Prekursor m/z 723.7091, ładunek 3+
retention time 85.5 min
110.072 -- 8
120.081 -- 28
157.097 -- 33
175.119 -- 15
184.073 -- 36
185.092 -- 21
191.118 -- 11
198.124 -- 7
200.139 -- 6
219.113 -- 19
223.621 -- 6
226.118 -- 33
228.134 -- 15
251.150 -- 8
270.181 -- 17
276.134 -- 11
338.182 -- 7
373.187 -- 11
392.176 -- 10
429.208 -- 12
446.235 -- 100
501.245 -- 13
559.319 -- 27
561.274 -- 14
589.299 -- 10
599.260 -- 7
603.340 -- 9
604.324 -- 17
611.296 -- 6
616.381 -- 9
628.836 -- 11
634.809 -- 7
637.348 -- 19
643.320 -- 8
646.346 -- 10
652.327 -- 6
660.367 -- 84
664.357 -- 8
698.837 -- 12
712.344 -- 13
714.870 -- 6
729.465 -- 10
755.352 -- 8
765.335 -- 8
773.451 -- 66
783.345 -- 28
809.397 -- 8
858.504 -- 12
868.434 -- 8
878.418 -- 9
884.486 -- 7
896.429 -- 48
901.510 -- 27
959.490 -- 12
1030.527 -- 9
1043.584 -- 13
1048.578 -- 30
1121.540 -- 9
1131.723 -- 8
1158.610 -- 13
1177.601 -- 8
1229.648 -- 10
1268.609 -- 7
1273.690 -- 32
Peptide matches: {"SPTC[Carbamidomethyl]SIHIPQFQLTIPSSR": "almost certain, 99%"}
Mods: carbamidomethylation on C4
Theoretical neutral mass: 2168.1048 Da
Error: +0.3 ppm
Explained intensity: 71%
Bonds covered: 10 of 18
Source protein: riboflavin kinase (A0A0F7SJA8)
Location: 381-399
Annotation:
110.072 -- 8 "immonium H"
120.081 -- 28 "immonium F"
157.097 -- 33 "a2"
175.119 -- 15 "y1"
184.073 -- 36 "unassigned"
185.092 -- 21 "b2"
191.118 -- 11 "unassigned"
198.124 -- 7 "int PQ-CO"
200.139 -- 6 "unassigned"
219.113 -- 19 "unassigned"
223.621 -- 6 "y4^2"
226.118 -- 33 "int PQ"
228.134 -- 15 "unassigned"
251.150 -- 8 "int IH"
270.181 -- 17 "unassigned"
276.134 -- 11 "int QF"
338.182 -- 7 "int SIH"
373.187 -- 11 "int PQF"
392.176 -- 10 "b7^2"
429.208 -- 12 "y4-NH3"
446.235 -- 100 "y4"
501.245 -- 13 "int PQFQ"
559.319 -- 27 "y5"
561.274 -- 14 "b10^2"
589.299 -- 10 "unassigned"
599.260 -- 7 "unassigned"
603.340 -- 9 "unassigned"
604.324 -- 17 "unassigned"
611.296 -- 6 "unassigned"
616.381 -- 9 "unassigned"
628.836 -- 11 "y11-NH3^2"
634.809 -- 7 "b11^2"
637.348 -- 19 "y11^2"
643.320 -- 8 "unassigned"
646.346 -- 10 "unassigned"
652.327 -- 6 "unassigned"
660.367 -- 84 "y6"
664.357 -- 8 "unassigned"
698.837 -- 12 "b12^2"
712.344 -- 13 "unassigned"
714.870 -- 6 "unassigned"
729.465 -- 10 "unassigned"
755.352 -- 8 "a7"
765.335 -- 8 "b7-H2O"
773.451 -- 66 "y7"
783.345 -- 28 "b7"
809.397 -- 8 "unassigned"
858.504 -- 12 "unassigned"
868.434 -- 8 "a8"
878.418 -- 9 "b8-H2O"
884.486 -- 7 "y8-NH3"
896.429 -- 48 "b8"
901.510 -- 27 "y8"
959.490 -- 12 "unassigned"
1030.527 -- 9 "unassigned"
1043.584 -- 13 "unassigned"
1048.578 -- 30 "y9"
1121.540 -- 9 "b10"
1131.723 -- 8 "unassigned"
1158.610 -- 13 "unassigned"
1177.601 -- 8 "unassigned"
1229.648 -- 10 "unassigned"
1268.609 -- 7 "b11"
1273.690 -- 32 "y11"
Looks chimeric with: FAADGQELTNLLR, 2+, precursor 724.38. Ions: b2 at 219.113, y5 at 616.381, y6 at 729.465, y7 at 858.504, y9 at 1043.584, y10 at 1158.610, y11 at 1229.648

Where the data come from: Biological source: Phaffia rhodozyma. Sample details: strain: CBS 6938; genotype: wild type; material: cells; time: 12 h culture; extract: K-ε-GG ubiquitin remnant peptide enrichment. Protein cleavage by trypsin. The measurements used Q Exactive HF-X as the mass spectrometer and HCD for fragmentation.